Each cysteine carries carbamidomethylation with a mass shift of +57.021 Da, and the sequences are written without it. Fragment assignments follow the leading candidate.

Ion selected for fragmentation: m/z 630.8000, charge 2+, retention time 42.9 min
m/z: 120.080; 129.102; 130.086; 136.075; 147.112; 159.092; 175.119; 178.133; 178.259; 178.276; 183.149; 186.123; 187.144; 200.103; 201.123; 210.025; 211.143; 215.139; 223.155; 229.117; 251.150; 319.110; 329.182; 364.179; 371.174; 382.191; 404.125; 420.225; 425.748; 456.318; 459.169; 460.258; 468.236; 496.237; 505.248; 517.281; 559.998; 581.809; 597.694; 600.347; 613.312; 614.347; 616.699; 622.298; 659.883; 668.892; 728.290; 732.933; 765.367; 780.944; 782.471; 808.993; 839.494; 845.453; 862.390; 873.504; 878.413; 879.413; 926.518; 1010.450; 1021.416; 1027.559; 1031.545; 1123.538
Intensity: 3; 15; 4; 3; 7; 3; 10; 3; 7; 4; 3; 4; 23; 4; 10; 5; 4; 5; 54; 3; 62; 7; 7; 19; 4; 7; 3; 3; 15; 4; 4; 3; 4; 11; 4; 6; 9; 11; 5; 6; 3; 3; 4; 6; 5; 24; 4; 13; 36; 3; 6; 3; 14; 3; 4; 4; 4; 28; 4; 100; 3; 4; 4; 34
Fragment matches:
1010.45: y8
251.15: b2
223.16: a2
765.37: y6
1123.54: y9
879.41: y7
364.18: b3-H2O
496.24: b4
175.12: y1
382.19: b3
468.24: a4
862.39: y7-NH3
505.25: y4
159.09: imm(W)
136.08: imm(Y)
Peptide matches:
  HLMNPYGSWR (confidence 0.99)
Formula: C57H81N17O14S
Calculated monoisotopic mass: 1259.5870 Da
Error: -1.2 ppm
Intensity explained: 55%
Cleavages seen: 6 of 9
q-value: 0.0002
Protein: Large ribosomal subunit protein mL45 (Mrpl45, Q9D0Q7)
Protein positions: 251-260
Observed mass: 1259.585 Da

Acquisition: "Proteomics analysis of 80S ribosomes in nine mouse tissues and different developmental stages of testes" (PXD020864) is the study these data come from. The sample analysed here came from Mus musculus. The study profiles the protein composition of 80S monosomes purified from nine adult mouse tissues to look for tissue-specific ribosome heterogeneity. It also profiles testes at 1, 2, 3 and 4 weeks after birth to follow ribosome composition during testis development. Peptides were generated by digestion with trypsin. Setup: Orbitrap Fusion Lumos, HCD.